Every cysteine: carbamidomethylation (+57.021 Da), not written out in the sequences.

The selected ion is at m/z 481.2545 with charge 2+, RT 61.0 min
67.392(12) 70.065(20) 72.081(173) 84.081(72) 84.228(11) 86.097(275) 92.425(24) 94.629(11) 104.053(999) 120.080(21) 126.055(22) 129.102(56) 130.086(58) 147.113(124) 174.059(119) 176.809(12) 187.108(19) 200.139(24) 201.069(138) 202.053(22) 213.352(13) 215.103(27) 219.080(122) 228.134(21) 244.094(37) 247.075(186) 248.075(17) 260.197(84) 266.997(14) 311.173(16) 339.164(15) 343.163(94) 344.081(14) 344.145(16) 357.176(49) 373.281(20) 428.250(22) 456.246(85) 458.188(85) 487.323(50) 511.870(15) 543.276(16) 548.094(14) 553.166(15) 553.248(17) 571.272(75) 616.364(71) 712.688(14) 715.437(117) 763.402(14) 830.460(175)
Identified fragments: y1 +K 147.11; y2 +I 260.20; y3 +L 373.28; y4 +N 487.32; y5 +E 616.36; y6 +V 715.44; y7 +D 830.46; b2 +MD 247.08; y1-H2O 129.10; y1-NH3 130.09; a2 219.08; int. DV-CO 187.11; int. NL-CO 200.14; int. DV 215.10; int. NL 228.13; int. EN 244.09; int. ENL-H2O 339.16; int. VEN 343.16; int. DVE 344.15; int. ENL 357.18; int. VENL 456.25; int. DVEN 458.19; imm. V 72.08; imm. K-NH3 84.08; imm. L/I 86.10; imm. M 104.05
Candidates, best first: {"MDVENLIK": "near certain, 99%"}
Modifications: none; Bond coverage: 7 of 7; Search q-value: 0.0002; Protein match: ATP synthase subunit b (atpF, P56086); Residues: 118-125; Species: Helicobacter pylori; Neutral mass: 960.494 Da

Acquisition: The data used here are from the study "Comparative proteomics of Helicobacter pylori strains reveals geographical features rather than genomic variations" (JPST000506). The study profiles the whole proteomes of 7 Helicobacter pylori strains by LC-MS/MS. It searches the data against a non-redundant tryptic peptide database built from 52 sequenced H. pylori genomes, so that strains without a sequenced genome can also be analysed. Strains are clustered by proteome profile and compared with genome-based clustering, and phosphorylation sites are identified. Conditions of this sample: organism: Helicobacter pylori. Protease used: trypsin.